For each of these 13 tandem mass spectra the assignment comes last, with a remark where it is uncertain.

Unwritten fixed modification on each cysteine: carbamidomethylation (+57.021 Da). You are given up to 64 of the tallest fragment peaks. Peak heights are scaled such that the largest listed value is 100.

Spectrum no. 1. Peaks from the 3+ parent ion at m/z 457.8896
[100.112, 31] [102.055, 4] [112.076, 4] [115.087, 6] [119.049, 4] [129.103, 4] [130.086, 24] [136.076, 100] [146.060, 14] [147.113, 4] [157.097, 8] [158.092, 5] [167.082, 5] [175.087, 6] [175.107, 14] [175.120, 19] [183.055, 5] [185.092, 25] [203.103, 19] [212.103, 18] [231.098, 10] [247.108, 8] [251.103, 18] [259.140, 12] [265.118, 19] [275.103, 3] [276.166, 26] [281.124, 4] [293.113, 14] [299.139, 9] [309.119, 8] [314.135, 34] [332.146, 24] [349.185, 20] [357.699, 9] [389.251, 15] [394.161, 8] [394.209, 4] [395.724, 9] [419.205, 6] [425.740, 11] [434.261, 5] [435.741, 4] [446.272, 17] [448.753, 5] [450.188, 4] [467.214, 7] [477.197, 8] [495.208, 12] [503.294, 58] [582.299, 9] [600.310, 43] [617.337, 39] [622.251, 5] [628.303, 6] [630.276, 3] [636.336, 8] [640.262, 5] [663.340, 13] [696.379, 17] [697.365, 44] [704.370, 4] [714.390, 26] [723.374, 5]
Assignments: y1 (175.120), y2 (276.166), y3 (389.251), y4 (446.272), y5 (503.294), y6 (617.337), y7 (714.390), y7^2 (357.699), b2 (203.103), b3 (332.146), b4 (495.208), y1-NH3 (158.092), y2-NH3 (259.140), y6-NH3 (600.310), y7-H2O (696.379), y7-NH3 (697.365), y7-NH3^2 (349.185), b2-H2O (185.092), b3-H2O (314.135), b4-H2O (477.197), b5-H2O (640.262), a2 (175.107), a4 (467.214), internal PN (212.103), internal TE (231.098), internal EY-CO (265.118), internal EY-H2O (275.103), internal EY (293.113), internal TEY (394.161), imm(E) (102.055), imm(Y) (136.076)
Putative peptide: TTEYYPNGGLTR
Conf.: firm, 99%
Alternatives: n/a

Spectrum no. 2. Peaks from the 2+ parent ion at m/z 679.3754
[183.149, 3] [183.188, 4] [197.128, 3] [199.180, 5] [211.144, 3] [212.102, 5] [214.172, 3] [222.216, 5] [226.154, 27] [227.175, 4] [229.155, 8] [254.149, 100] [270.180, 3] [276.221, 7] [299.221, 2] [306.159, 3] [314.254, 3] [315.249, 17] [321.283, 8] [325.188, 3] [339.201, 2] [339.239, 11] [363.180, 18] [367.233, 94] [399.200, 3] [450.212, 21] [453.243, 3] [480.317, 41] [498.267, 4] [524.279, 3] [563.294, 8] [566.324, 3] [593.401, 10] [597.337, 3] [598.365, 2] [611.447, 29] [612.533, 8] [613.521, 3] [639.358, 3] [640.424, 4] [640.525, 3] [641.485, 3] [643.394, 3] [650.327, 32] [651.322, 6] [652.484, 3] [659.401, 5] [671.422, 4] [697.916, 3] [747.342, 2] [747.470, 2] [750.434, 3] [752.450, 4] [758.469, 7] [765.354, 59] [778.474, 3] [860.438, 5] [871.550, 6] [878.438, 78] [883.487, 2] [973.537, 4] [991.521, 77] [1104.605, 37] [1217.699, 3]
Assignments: y2 (306.159), y3 (363.180), y4 (450.212), y5 (563.294), y6 (650.327), y7 (765.354), y8 (878.438), y9 (991.521), y10 (1104.605), y11 (1217.699), b2 (254.149), b3 (367.233), b4 (480.317), b5 (593.401), y7-H2O (747.342), a2 (226.154), a3 (339.239), internal II-CO (199.180), internal II (227.175)
Putative peptide: (carb)-PIILLDSLSGMR
Conf.: firm, 99%
Alternatives: n/a

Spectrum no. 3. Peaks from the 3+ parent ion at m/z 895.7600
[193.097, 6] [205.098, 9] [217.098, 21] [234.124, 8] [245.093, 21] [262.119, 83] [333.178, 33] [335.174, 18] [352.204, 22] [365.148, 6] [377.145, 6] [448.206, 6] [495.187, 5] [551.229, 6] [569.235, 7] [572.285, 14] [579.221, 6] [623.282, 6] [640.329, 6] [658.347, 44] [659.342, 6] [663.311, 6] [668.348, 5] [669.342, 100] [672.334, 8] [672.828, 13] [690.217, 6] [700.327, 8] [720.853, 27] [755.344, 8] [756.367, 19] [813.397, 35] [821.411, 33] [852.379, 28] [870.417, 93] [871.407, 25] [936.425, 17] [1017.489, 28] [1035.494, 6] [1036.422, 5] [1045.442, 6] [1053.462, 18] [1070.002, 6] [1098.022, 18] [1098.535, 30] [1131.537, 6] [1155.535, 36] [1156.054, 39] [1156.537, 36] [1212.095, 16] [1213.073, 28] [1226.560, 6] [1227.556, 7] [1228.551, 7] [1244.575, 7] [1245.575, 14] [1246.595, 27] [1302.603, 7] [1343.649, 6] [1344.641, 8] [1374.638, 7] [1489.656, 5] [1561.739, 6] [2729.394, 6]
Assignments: y3 (333.178), y4 (448.206), y6 (658.347), y7 (821.411), y8 (936.425), y9 (1035.494), y11 (1246.595), y12 (1343.649), y12^2 (672.334), y13^2 (720.853), y20^2 (1098.022), y21^2 (1155.535), y22^2 (1212.095), b2 (262.119), b11 (1244.575), y6-H2O (640.329), y9-H2O (1017.489), y10-H2O (1131.537), y12-H2O^2 (663.311), b2-NH3 (245.093), b11-H2O (1226.560), b11-NH3 (1227.556), a2 (234.124), b11-NH3 M+1 (1228.551), b11 M+1 (1245.575), y12 M+1 (1344.641)
Putative peptide: FNIDGNNERPSPPPNVDYPLDGEK via the M+1 peak
Conf.: good, 90%
Alternatives: n/a

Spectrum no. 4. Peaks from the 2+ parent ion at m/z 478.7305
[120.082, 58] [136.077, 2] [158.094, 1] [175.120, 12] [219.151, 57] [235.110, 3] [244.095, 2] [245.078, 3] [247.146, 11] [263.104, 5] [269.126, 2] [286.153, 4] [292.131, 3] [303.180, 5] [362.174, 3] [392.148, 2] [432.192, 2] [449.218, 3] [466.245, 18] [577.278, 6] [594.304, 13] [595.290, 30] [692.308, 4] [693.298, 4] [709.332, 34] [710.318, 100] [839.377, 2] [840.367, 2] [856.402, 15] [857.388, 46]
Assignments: y1 (175.120), y2 (303.180), y3 (466.245), y4 (595.290), y5 (710.318), y6 (857.388), b2 (247.146), b3 (362.174), y1-NH3 (158.094), y2-NH3 (286.153), y3-NH3 (449.218), y4-H2O (577.278), y5-H2O (692.308), y6-H2O (839.377), y6-NH3 (840.367), a2 (219.151), internal FD-CO (235.110), internal DQ(deam) (245.078), internal FD (263.104), internal YQ (292.131), internal FDQ(deam) (392.148), imm(F) (120.082), imm(Y) (136.077)
Putative peptide: VFDQ(deam)YQR
Conf.: firm, 99%
Alternatives: n/a

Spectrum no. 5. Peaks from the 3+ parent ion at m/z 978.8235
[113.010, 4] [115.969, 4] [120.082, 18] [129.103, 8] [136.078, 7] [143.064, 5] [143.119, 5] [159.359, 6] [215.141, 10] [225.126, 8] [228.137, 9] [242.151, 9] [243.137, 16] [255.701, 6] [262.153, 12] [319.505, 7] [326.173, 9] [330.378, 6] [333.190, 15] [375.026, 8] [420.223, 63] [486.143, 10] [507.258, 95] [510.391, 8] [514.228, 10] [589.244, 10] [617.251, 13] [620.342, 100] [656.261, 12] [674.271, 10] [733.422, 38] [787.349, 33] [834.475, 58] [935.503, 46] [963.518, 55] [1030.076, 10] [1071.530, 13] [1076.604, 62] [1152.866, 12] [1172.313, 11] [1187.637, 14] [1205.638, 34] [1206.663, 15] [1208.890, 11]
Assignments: y2 (262.153), y3 (333.190), y4 (420.223), y5 (507.258), y6 (620.342), y7 (733.422), y8 (834.475), y9 (963.518), y10 (1076.604), y11 (1205.638), b6 (617.251), b7 (674.271), b8 (787.349), y11-H2O (1187.637), y22-H2O^2 (1206.663), b7-H2O (656.261), internal TL (215.141), internal IE-H2O (225.126), internal GIG (228.137), internal LQ (242.151), internal IE (243.137)
Putative peptide: SEDDGIGIEELDTLQLELETLLSSASR via the M+1 peak
Conf.: good, 90%
Alternatives: n/a

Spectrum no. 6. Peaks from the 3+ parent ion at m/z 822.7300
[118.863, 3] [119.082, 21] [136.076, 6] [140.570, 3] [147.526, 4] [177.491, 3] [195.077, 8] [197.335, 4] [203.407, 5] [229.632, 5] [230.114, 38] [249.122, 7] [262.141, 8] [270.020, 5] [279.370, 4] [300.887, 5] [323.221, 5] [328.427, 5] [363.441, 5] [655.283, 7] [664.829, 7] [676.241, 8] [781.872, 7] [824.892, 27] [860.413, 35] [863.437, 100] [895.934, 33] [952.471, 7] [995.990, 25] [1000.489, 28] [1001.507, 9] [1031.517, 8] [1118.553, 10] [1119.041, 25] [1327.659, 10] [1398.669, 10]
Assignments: y8 (863.437), y9 (1000.489), y12 (1327.659), y13 (1398.669), y15^2 (824.892), y16^2 (860.413), y17^2 (895.934), y18^2 (952.471), y19^2 (995.990), y20^2 (1031.517), y22^2 (1118.553), b2 (230.114), imm(Y) (136.076)
Putative peptide: TQSSASLAASYAAQQHPQAAASYR via the M+1 peak
Conf.: good, 90%
Alternatives: n/a

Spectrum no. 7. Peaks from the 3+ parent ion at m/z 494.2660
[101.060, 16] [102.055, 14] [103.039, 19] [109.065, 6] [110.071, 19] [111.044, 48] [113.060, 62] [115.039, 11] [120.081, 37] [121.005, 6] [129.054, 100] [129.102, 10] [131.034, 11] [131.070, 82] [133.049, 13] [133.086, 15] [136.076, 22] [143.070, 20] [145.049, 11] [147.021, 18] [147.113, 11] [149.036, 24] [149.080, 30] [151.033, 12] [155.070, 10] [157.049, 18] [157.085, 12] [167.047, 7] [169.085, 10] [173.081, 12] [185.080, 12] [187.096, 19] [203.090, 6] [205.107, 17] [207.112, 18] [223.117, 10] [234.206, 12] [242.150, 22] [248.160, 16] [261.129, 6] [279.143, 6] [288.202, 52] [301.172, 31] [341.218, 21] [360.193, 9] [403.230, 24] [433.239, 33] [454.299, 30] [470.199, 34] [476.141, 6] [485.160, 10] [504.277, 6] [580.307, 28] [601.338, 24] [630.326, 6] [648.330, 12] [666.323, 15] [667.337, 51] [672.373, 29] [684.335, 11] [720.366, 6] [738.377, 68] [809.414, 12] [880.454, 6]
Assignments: y1 (147.113), y2 (248.160), y4 (433.239), y5 (580.307), y6 (667.337), y7 (738.377), y8 (809.414), y9 (880.454), b2 (242.150), b3 (341.218), b4 (454.299), b5 (601.338), b6 (672.373), y1-H2O (129.102), y7-H2O (720.366), internal VLM(ox) (360.193), imm(F) (120.081)
Putative peptide: IQVLM(ox)AAASFGQTK
Conf.: firm, 99%
Alternatives: n/a

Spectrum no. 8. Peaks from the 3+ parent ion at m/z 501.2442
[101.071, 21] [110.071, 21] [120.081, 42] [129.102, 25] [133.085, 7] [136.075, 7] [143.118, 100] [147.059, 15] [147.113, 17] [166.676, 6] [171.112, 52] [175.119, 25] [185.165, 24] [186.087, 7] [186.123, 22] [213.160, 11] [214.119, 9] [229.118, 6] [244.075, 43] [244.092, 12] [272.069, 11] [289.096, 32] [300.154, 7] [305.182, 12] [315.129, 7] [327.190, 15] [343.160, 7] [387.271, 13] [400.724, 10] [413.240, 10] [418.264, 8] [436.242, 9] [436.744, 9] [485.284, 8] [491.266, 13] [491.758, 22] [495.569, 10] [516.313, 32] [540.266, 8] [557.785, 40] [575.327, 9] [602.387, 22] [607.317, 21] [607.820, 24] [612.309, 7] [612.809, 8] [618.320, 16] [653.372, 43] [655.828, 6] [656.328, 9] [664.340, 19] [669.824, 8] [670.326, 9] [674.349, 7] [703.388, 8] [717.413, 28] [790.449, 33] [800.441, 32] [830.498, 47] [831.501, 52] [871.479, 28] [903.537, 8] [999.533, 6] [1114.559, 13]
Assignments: y1 (175.119), y3 (387.271), y4 (516.313), y5 (653.372), y5^2 (327.190), y6 (800.441), y6^2 (400.724), y7 (871.479), y7^2 (436.242), y8 (999.533), y9 (1114.559), y9^2 (557.785), y10^2 (607.317), y11^2 (664.340), b2 (289.096), y8-H2O^2 (491.266), y8-NH3^2 (491.758), y11-NH3^2 (655.828), b2-NH3 (272.069), a1 (147.059), precursor-NH3^3 (495.569), internal DQA (315.129), internal VDQ (343.160), imm(Q) (101.071), imm(H) (110.071), imm(F) (120.081), y7^2 M+1 (436.744), y10^2 M+1 (607.820), y11-NH3^2 M+1 (656.328)
Putative peptide: (carb)-MNVDQAFHELVR
Conf.: firm, 99%
Alternatives: n/a

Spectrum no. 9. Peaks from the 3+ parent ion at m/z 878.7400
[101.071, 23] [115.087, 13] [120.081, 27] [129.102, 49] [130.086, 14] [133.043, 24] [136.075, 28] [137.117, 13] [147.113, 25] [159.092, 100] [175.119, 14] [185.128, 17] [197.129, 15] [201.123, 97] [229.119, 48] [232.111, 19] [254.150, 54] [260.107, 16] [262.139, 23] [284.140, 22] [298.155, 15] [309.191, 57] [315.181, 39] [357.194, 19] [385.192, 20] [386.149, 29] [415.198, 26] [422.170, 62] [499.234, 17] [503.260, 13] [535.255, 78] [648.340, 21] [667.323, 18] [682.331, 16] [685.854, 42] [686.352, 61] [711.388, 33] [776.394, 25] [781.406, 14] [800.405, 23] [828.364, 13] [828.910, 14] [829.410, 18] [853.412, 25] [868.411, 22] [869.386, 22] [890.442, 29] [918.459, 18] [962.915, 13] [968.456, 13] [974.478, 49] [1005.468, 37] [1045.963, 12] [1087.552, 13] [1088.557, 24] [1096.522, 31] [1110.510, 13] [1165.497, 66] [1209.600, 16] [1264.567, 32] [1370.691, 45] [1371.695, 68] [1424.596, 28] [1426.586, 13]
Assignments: y1 (147.113), y2 (262.139), y3 (422.170), y4 (535.255), y5 (648.340), y7 (776.394), y8 (890.442), y9 (1005.468), y10 (1165.497), y11 (1264.567), y12 (1424.596), y18^2 (1045.963), b2 (229.119), b3 (415.198), b6 (711.388), b8 (968.456), b9 (1096.522), b10 (1209.600), y1-H2O (129.102), y1-NH3 (130.086), a2 (201.123), internal AI (185.128), internal CV-CO (232.111), internal CV (260.107), internal WK (315.181), internal PCQ (386.149), internal PCQI (499.234), internal PAPCQI (667.323), imm(Q) (101.071), imm(C(cam)) (133.043), imm(W) (159.092)
Putative peptide: DIWKPAPCQICVCDNGAILCDK via the M+1 peak
Conf.: good, 90%
Alternatives: n/a

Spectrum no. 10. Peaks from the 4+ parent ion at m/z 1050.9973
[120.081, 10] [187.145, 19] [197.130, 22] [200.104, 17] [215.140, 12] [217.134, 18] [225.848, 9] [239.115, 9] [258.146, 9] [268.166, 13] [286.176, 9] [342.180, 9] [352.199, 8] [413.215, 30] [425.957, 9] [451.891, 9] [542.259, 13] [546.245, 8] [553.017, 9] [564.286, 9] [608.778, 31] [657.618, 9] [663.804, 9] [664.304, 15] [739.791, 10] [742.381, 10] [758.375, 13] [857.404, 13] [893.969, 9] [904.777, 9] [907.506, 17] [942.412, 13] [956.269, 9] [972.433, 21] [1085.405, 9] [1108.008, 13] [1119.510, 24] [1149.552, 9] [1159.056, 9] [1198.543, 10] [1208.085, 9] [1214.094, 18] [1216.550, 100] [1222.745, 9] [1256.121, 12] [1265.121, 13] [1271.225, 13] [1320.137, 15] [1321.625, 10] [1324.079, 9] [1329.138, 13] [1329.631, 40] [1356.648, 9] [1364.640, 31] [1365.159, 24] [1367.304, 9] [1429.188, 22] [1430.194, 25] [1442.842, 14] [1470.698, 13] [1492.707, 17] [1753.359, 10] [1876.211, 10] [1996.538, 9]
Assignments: y3 (413.215), y4 (542.259), y6 (742.381), y7 (857.404), y8 (972.433), y9 (1119.510), y10 (1216.550), y10^2 (608.778), b2 (215.140), b3 (286.176), b9 (907.506), b20^2 (1149.552), b21^2 (1214.094), b23^2 (1329.138), b24^2 (1364.640), b26^2 (1492.707), y2-H2O (258.146), y10-H2O (1198.543), y11-H2O^2 (663.804), y11-NH3^2 (664.304), b2-H2O (197.130), b3-H2O (268.166), b23-H2O^2 (1320.137), a2 (187.145), internal AQ (200.104), internal TH (239.115), internal AAQA (342.180), internal LTH (352.199), imm(F) (120.081), b23^2 M+1 (1329.631)
Putative peptide: LTAAQALTHPFFEPFRDPEEETEAQQPFDDSLEHEK via the M+1 peak
Conf.: good, 90%
Alternatives: n/a

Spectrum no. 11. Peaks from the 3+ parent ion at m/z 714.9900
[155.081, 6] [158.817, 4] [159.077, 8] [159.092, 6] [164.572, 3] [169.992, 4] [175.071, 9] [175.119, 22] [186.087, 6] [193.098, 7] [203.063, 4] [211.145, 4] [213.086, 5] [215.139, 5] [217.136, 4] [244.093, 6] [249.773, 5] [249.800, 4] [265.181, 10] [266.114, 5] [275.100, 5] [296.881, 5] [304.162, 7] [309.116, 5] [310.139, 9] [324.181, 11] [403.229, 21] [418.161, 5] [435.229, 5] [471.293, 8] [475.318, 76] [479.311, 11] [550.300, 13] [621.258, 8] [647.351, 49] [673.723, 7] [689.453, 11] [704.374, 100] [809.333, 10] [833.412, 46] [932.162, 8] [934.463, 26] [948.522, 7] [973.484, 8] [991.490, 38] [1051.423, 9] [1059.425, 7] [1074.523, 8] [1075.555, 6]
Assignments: y1 (175.119), y2 (304.162), y3 (403.229), y4 (550.300), y5 (647.351), y5^2 (324.181), y6 (704.374), y7 (833.412), y8 (934.463), y9 (991.490), b2 (175.071), y9-H2O (973.484), y10-H2O (1074.523), b3-H2O (244.093), internal GP (155.081), internal TG (159.077), imm(W) (159.092)
Putative peptide: SSSSYHTWNTGTEGPFVER via the M+1 peak
Conf.: fair, 70%
Alternatives: SSSSYHTWN(deam)TGTEGPFVER, speculative, 20%

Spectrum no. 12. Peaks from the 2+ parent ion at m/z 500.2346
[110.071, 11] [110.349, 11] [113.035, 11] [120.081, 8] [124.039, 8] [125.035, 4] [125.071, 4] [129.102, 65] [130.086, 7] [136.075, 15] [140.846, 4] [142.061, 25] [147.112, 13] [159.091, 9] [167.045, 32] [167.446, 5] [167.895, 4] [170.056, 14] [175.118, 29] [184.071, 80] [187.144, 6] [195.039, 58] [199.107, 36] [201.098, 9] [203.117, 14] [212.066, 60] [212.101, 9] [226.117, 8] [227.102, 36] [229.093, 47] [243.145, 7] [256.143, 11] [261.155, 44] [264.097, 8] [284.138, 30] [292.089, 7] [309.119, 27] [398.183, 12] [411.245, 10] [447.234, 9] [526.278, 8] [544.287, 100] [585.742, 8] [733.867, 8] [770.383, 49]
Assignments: y1 (147.112), y2 (261.155), y3 (447.234), y4 (544.287), y6 (770.383), b2 (229.093), y1-H2O (129.102), y1-NH3 (130.086), y2-H2O (243.145), y4-H2O (526.278), b2-NH3 (212.066), b3-NH3 (309.119), a2 (201.098), internal PWN (398.183), imm(W) (159.091)
Putative peptide: NNPEPWNK via the M+1 peak
Conf.: good, 90%
Alternatives: n/a

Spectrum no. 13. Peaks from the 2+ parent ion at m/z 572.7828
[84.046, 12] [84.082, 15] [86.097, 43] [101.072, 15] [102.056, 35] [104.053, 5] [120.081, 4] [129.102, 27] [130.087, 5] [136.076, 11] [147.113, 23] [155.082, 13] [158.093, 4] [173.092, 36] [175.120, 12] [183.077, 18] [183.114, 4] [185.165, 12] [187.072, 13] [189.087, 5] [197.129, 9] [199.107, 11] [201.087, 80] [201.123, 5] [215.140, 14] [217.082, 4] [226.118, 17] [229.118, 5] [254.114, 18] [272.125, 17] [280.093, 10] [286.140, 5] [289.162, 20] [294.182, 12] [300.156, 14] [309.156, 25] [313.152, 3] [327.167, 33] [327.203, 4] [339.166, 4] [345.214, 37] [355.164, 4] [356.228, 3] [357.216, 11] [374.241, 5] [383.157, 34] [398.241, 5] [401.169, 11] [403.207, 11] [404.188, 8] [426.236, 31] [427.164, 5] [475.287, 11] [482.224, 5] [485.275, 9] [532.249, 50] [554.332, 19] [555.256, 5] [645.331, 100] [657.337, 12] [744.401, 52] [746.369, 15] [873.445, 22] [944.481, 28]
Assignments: y1 (175.120), y2 (289.162), y3 (404.188), y4 (532.249), y5 (645.331), y6 (744.401), y7 (873.445), y8 (944.481), b2 (201.087), b3 (272.125), b4 (401.169), y1-NH3 (158.093), b2-H2O (183.077), b3-H2O (254.114), b4-H2O (383.157), b5-H2O (482.224), a1 (102.056), a2 (173.092), internal EV-CO (201.123), internal EV (229.118), internal AEV (300.156), imm(E-H2O) (84.046), imm(L/I) (86.097), imm(Q) (101.072)
Putative peptide: EAAEVLQN(deam)NR
Conf.: tentative, 45%
Alternatives: EAAEVLQ(deam)NNR, tentative, 45%

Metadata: Sampled organism(s): Homo sapiens. Proteins were subjected to digestion with trypsin. Peptides were fragmented with HCD.